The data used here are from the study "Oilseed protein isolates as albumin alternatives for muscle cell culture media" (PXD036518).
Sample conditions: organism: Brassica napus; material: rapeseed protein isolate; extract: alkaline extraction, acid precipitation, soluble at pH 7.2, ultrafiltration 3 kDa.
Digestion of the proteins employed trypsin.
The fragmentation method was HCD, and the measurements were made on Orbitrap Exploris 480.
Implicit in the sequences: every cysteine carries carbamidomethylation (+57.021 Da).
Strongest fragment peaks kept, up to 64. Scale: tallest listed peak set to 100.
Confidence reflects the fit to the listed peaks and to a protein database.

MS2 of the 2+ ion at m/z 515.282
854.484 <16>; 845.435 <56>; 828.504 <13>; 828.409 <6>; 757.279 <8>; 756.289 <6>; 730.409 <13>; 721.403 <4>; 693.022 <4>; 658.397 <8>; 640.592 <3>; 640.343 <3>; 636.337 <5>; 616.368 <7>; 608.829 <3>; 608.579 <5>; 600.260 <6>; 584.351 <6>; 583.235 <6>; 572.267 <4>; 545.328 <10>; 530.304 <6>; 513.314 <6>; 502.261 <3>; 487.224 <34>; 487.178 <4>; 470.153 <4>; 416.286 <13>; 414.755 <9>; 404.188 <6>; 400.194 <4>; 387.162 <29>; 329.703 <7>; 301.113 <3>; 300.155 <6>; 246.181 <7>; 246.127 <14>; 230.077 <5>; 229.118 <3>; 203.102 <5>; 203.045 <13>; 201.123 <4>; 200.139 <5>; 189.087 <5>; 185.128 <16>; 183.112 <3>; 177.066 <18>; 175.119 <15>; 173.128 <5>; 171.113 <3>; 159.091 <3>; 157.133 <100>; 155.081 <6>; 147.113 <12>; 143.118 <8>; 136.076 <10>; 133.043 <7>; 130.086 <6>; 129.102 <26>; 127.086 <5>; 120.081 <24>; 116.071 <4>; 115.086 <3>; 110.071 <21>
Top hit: AIDNAEGLVK - near certain, 99%
Modifications: none
Formula: C44H76N12O16
Share of listed intensity explained: 41%
Bond coverage: 7 of 9
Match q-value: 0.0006
Observed mass: 1028.549 Da
Order not shown by the fragments: A1-I2, G7-L8
What each peak is:
| m/z | ion |
|---|---|
| 129.102 | y1-H2O |
| 130.086 | y1-NH3 |
| 147.113 | y1 |
| 157.133 | a2 |
| 185.128 | b2 |
| 246.181 | y2 |
| 300.155 | b3 |
| 301.113 | int(DNA) |
| 416.286 | y4 |
| 545.328 | y5 |
| 616.368 | y6 |
| 730.409 | y7 |
| 828.409 | y8-NH3 |
| 845.435 | y8 |